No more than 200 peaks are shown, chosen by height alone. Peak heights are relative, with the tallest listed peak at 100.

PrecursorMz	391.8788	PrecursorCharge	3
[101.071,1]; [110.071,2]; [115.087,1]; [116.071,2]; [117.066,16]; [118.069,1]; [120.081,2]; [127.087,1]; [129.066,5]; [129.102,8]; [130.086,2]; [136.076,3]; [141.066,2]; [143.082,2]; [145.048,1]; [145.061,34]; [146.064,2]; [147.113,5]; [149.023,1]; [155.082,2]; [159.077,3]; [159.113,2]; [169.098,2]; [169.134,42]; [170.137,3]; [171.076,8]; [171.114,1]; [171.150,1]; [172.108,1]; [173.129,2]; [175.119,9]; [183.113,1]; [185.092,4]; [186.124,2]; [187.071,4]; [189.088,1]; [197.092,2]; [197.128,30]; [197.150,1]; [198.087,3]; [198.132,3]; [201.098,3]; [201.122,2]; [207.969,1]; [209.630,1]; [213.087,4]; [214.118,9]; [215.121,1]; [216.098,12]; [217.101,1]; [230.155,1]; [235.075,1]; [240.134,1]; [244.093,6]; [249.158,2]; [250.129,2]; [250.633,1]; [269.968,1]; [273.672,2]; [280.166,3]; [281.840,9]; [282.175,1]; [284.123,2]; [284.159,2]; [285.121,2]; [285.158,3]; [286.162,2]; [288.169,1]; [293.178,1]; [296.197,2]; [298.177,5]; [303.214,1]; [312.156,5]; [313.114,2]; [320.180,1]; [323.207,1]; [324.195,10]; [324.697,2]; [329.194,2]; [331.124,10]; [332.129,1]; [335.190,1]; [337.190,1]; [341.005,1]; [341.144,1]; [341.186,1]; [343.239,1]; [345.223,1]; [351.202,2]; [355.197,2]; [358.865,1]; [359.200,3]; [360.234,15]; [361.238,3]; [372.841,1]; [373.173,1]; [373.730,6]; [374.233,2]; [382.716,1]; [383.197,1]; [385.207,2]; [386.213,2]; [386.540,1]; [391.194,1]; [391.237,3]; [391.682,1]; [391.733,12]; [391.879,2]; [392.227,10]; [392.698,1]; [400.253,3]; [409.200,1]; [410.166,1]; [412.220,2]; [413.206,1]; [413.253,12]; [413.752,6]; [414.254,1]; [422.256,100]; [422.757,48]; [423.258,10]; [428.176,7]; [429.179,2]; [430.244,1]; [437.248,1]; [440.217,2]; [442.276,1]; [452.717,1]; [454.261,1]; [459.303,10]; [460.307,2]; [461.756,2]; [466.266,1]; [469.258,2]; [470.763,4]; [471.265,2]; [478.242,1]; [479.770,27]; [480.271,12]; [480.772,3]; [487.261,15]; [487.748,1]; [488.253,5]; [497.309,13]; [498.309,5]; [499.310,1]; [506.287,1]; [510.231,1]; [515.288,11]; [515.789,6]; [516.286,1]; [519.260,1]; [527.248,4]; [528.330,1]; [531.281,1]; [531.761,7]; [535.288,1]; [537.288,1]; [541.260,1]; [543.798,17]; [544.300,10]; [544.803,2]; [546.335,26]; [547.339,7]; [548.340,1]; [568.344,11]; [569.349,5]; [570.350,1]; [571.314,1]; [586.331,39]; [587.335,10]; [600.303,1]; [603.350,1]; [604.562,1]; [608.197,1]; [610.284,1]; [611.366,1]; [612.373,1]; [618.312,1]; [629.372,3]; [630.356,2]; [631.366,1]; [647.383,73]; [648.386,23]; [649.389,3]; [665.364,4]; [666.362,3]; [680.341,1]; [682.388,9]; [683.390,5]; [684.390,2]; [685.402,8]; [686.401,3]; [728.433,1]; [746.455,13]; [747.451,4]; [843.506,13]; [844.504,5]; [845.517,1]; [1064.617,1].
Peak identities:
y1 +R 175.119
y2 +K 303.214
y3 +G 360.234
y4 +V 459.303
y4^2 230.155
y5 +S 546.335
y5^2 273.672
y6 +T 647.383
y6^2 324.195
y7 +V 746.455
y7^2 373.730
y8 +P 843.506
y8^2 422.256
y9^2 +D 479.770
y9^3 320.180
y10^2 +A 515.288
y11^2 +G 543.798
b2 +SG 145.061
b3 +A 216.098
b4 +D 331.124
b5 +P 428.176
b6 +V 527.248
y3-NH3^2 172.108
y4-NH3 442.276
y5-H2O 528.330
y6-H2O 629.372
y6-NH3 630.356
y8-H2O^2 413.253
y9-H2O^2 470.763
y10-H2O^2 506.287
y11-NH3^2 535.288
b3-H2O 198.087
b4-H2O 313.114
b5-H2O 410.166
b7-H2O 610.284
a2 117.066
p^3 391.879
GA-CO internal 101.071
GA internal 129.066
AD-CO internal 159.077
PV-CO internal 169.134
TS-H2O internal 171.076
VT-CO internal 173.129
VT-H2O internal 183.113
DP-CO internal 185.092
GK internal 186.124
AD internal 187.071
TS internal 189.088
PV internal 197.128
VT internal 201.122
DP internal 213.087
GAD internal 244.093
PVT-H2O internal 280.166
ADP internal 284.123
PVT internal 298.177
DPV internal 312.156
GADP internal 341.144
PVTS internal 385.207
DPVT internal 413.206
a2 iso1 118.069
b2 iso1 146.064
PV-CO internal iso1 170.137
PV internal iso1 198.132
b3 iso1 217.101
y6^2 iso1 324.697
b4 iso1 332.129
y3 iso1 361.238
y7^2 iso1 374.233
y8-H2O^2 iso1 413.752
y8-H2O^2 iso2 414.254
y8^2 iso1 422.757
y8^2 iso2 423.258
b5 iso1 429.179
y4 iso1 460.307
y9-H2O^2 iso1 471.265
y9^2 iso1 480.271
y9^2 iso2 480.772
y10^2 iso1 515.789
y10^2 iso2 516.286
y11^2 iso1 544.300
y11^2 iso2 544.803
y5 iso1 547.339
y5 iso2 548.340
y6 iso1 648.386
y6 iso2 649.389
y7 iso1 747.451
y8 iso1 844.504
Possible sequences:
#1 SGADPVTSVGKR (prob. 0.99)
Modified residues: none
Calculated mass: 1172.6149 Da
Mass error: -0.3 ppm
Measured neutral mass: 1172.615 Da
Order taken from the database: none

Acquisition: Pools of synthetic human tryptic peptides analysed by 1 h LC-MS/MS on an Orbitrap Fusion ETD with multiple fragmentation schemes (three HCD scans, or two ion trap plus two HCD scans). Sample conditions: run type: standard. Fragmentation method: HCD. Sample: chemically synthesised peptides.